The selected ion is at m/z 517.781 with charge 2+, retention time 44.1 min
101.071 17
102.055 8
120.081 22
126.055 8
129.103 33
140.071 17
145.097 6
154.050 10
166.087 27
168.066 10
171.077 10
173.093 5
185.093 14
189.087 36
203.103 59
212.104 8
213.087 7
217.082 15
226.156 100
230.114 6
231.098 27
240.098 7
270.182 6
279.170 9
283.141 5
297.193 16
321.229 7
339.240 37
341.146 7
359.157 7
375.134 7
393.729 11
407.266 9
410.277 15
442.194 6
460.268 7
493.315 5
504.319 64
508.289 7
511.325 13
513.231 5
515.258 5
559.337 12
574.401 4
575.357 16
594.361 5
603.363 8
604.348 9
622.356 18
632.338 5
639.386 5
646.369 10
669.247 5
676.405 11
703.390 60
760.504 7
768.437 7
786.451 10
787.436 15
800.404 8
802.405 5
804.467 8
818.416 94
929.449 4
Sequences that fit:
- TEQTAPKIF, probability 0.99
Modified residues: none | Molecular formula: C47H75N11O15 | Theoretical neutral mass: 1033.5444 Da | Explained intensity: 40% | Bonds covered: 7 of 8 | Measured neutral mass: 1033.547 Da
Marked peaks:
101.071  Imm-Q
102.055  Imm-E
120.081  Imm-F
166.087  y1
203.103  a2
213.087  b2-H2O
231.098  b2
279.170  y2
297.193  internal-APK
339.240  internal-PKI
341.146  b3-H2O
359.157  b3
393.729  y7-H2O++
407.266  y3
410.277  internal-APKI
442.194  b4-H2O
504.319  y4
513.231  b5-H2O
575.357  y5
676.405  y6
786.451  y7-H2O
787.436  y7-NH3
804.467  y7

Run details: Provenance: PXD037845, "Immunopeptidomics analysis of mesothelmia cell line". Taxonomy: Homo sapiens. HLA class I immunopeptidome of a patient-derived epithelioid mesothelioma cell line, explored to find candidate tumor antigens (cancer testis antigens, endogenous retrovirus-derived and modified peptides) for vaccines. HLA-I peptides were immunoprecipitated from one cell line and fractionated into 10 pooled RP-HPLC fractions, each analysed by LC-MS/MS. The peptides went into the measurement without being digested by a protease. Acquired on Orbitrap Fusion.